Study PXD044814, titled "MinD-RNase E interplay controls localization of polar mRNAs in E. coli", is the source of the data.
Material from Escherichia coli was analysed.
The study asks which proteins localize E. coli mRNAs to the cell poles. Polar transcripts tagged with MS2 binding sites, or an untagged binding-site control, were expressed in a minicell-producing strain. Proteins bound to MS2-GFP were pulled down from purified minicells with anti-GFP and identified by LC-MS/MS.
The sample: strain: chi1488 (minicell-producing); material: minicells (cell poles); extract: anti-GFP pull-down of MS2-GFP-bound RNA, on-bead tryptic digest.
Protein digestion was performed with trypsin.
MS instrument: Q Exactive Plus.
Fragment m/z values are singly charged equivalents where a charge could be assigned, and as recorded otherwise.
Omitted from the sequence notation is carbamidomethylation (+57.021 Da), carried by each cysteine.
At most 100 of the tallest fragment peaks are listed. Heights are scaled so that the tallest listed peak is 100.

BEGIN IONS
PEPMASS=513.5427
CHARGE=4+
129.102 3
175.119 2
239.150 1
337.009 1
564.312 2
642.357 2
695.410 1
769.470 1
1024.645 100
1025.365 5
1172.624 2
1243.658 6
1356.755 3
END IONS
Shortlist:
* EGKAPVILAVNKVDNVQEK, 60%
Ions assigned:
1243.658 → y11
1356.755 → y12
129.102 → y1-H2O
564.312 → b6-H2O
1172.624 → y10
695.410 → b7